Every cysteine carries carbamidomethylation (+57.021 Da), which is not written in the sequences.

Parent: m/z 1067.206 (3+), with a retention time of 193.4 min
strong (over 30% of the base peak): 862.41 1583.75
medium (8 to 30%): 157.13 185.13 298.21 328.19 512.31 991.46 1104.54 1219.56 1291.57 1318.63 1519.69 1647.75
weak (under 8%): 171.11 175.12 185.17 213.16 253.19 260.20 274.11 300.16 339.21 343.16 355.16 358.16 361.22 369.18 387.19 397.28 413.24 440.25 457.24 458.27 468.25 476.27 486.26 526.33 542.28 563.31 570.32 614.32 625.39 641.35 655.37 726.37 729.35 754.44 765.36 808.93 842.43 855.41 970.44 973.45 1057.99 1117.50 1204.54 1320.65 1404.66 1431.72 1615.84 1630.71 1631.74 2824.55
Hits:
  VYYNEATGGKYVPRAVLVDLEPGTMDSVR | 90%
Mods: none; Formula: C142H223N37O45S; Matched intensity: 32%; Cleavages seen: 9 of 28; Taxon: Homo sapiens; Stretches of unproven order: V1-V16, G23-D26, S27-V28
Peak labels:
- 175.12: y1
- 328.19: int. LVD
- 358.16: int. DLE
- 361.22: y3
- 765.36: y7
- 862.41: y8
- 973.45: y9-H2O
- 991.46: y9
- 1104.54: y10
- 1219.56: y11
- 1318.63: y12
- 1431.72: y13

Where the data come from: Organism(s): Homo sapiens. Sample conditions: material: cell line; strain: TYKNU. Frag. method: HCD.